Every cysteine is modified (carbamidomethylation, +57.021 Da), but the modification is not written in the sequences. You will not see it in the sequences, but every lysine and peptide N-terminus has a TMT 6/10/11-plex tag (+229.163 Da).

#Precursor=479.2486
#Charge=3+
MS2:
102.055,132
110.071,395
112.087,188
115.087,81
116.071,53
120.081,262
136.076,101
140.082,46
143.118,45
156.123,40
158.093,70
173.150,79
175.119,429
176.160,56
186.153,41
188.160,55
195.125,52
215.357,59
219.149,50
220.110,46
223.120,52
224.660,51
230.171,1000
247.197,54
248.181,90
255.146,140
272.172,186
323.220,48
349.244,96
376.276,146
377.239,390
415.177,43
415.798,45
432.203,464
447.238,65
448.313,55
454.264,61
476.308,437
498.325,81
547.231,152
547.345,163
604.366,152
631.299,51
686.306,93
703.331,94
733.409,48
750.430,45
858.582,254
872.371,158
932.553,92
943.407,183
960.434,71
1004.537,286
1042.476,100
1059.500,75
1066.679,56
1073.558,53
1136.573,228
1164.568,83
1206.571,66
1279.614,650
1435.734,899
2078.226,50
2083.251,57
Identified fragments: 175.119 -> y1, 272.172 -> y2, 432.203 -> y3, 547.231 -> y4, 703.331 -> y5, 960.434 -> y8, 1059.500 -> y9, 377.239 -> b1, 476.308 -> b2, 547.345 -> b3, 604.366 -> b4, 733.409 -> b5, 1004.537 -> b7, 1164.568 -> b8, 158.093 -> y1-NH3, 255.146 -> y2-NH3, 415.177 -> y3-NH3, 686.306 -> y5-NH3, 872.371 -> y7-NH3, 943.407 -> y8-NH3, 1042.476 -> y9-NH3, 349.244 -> a1, 448.313 -> a2, 1136.573 -> a8, 1435.734 -> p, 102.055 -> imm E, 112.087 -> imm R-NH3, 120.081 -> imm F, 230.171 -> tag ion
Possible identities:
1. FVAGERDCPR, 99%
Modifications: only the fixed ones
Elemental formula: C58[13C]4H99N18[15N]O18S
Precursor mass error: -0.1 ppm
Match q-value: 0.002
Source protein: Retinoic acid-induced protein 1 (RAI1, Q7Z5J4)
Residues: 587-596
Protein's organism: Homo sapiens
Observed mass: 1434.724 Da
Order not shown by the fragments: none

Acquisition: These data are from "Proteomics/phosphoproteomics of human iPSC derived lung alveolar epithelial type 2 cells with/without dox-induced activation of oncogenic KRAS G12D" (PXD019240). The origin of the sample is Homo sapiens. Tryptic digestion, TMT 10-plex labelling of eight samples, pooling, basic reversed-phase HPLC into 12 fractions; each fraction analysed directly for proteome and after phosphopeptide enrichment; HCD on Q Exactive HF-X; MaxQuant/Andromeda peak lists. Sample conditions: strain: iPSC line with NKX2-1 GFP and SFTPC tdTomato reporters; material: iPSC-derived alveolar epithelial type 2 cells; genotype: doxycycline-inducible KRAS G12D in AAVS1; extract: whole proteome; tmt mix: doxycycline vs vehicle. The digestion used trypsin. Instrument: Q Exactive HF-X. Fragment m/z values are singly charged equivalents where a charge could be assigned, and as recorded otherwise.